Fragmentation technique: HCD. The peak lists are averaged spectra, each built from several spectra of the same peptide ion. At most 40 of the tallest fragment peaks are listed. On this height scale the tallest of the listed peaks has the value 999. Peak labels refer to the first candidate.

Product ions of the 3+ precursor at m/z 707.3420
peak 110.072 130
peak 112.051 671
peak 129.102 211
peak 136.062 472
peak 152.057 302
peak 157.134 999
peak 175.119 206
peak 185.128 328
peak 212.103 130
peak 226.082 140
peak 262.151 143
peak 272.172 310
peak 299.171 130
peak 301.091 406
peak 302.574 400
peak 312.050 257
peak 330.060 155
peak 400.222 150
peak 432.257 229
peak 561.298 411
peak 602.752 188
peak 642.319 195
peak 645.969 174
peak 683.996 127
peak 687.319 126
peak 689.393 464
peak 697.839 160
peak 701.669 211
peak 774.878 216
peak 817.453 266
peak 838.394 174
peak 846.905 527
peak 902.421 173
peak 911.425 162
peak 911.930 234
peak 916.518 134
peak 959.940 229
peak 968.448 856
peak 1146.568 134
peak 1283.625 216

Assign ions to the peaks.
y1 +R 175.119 | y2 +S 262.151 | y4 +AV 432.257 | y5 +E 561.298 | y6 +K 689.393 | y7 +Q 817.453 | y8 +V 916.518 | y10 +DD 1146.568 | y11 +H 1283.625 | y11 2+ 642.319 | y13 2+ +HQ 774.878 | y15 2+ +GS 846.905 | y16 2+ +E 911.425 | y17 2+ +N 968.448 | y17 3+ 645.969 | b2 +AL 185.128 | b3 +N 299.171 | b11 2+ 602.752 | y7-H2O 2+ 400.222 | y12-NH3 2+ 697.839 | y15-NH3 2+ 838.394 | y16-H2O 2+ 902.421 | y17-NH3 2+ 959.940 | a2 157.134 | precursor-NH3 3+ 701.669 | imm(H) 110.072 | y16 2+ isotope 911.930

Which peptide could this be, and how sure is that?
ALNEGSHQHDDVQKEAVSR, 99%